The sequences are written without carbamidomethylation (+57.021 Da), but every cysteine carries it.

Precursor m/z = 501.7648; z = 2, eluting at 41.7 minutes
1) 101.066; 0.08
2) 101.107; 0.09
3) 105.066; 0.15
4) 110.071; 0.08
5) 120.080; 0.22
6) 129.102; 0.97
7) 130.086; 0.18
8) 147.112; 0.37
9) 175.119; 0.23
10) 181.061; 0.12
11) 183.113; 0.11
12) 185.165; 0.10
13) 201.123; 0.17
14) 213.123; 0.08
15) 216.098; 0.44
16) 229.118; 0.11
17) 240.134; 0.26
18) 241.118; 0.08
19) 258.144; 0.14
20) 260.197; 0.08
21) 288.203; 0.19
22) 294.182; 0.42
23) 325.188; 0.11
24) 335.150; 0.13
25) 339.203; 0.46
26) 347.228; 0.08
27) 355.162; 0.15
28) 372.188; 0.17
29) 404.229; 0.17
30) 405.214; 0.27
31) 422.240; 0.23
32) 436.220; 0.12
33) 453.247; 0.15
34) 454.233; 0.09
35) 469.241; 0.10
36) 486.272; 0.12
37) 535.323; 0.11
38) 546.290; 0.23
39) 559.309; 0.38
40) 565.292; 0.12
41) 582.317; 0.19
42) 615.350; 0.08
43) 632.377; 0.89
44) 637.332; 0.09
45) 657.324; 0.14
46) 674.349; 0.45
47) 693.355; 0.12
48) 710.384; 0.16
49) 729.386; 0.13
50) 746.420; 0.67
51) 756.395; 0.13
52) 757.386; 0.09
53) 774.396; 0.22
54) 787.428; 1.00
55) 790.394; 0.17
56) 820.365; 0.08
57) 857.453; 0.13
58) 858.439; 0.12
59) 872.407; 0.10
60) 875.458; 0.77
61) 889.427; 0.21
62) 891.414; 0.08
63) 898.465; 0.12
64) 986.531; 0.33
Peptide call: SQLQEEIR
Est. probability: 0.99
Close rivals: none in contention
Formula: C41H71N13O16; Calculated monoisotopic mass: 1001.5142 Da; Mass error: +0.9 ppm; Backbone bonds with an ion: 5 of 7; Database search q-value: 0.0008; Neutral mass: 1001.515 Da; Order taken from the database: S1-Q2
Ion assignments: y6 (787.428), y5 (674.349), b2 (216.098), y1 (175.119), y4 (546.290), y2 (288.203), y5-NH3 (657.324), y7-NH3 (898.465)
Likely also present: KENPLQFK, charge 2, m/z 502.28; its peaks: y1 (147.112), b2 (258.144), y2 (294.182), b3 (372.188), y3 (422.240), b4 (469.241), y4 (535.323), y5 (632.377), b6 (710.384), y6 (746.420), b7 (857.453), y7 (875.458)

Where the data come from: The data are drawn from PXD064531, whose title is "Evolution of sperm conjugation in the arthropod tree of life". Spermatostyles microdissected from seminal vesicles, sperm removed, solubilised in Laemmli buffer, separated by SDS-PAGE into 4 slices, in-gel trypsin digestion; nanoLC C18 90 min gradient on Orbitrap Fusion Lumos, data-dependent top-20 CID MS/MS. Experimental condition: organism: Cuerna striata; material: spermatostyles (pooled from several males); extract: SDS-PAGE gel slice, in-gel tryptic digest; fraction: gel slice 2. The peptides come from proteins digested with trypsin. Data were collected on Orbitrap Fusion Lumos.